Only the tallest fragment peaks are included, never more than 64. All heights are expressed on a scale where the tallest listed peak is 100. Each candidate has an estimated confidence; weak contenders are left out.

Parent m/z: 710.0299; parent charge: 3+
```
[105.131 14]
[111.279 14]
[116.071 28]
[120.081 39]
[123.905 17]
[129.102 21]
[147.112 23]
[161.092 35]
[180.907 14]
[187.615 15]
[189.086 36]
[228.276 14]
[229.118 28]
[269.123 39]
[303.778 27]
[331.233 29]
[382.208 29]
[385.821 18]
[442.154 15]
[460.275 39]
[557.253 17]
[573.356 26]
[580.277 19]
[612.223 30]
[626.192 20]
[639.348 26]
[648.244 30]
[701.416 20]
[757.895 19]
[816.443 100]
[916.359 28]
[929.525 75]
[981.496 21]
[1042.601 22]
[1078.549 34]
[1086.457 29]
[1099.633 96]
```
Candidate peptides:
1) STGDSEAPGNLGLLDQIEALK (0.99)
Mods: none; Elemental formula: C90H150N24O35; Theoretical neutral mass: 2127.0695 Da; Error: -0.8 ppm; Intensity explained: 64%; Cleavages seen: 12 of 20; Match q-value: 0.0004; Observed mass: 2127.068 Da; Specificity: one end was not made by the enzyme; Order not fixed by the main ion series: S1-T2, G3-A7, P8-N10, A19-L20
Labelled peaks: 816.443 y7, 1099.633 y10, 929.525 y8, 460.275 y4, 269.123 int PGN, 189.086 b2, 161.092 a2, 648.244 b7, 331.233 y3, 1086.457 b12, 382.208 int PGNL, 916.359 b10, 229.118 int LD, 573.356 y5, 147.112 y1, 1042.601 y9, 129.102 y1-H2O, 701.416 y6

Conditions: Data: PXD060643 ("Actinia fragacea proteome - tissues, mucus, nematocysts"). The sample is from Actinia fragacea. Recorded for this sample: extract: SDT buffer protein extract, trypsin digest. Peptides were produced with trypsin as the protease. Instrument = Q Exactive HF; fragmentation = HCD.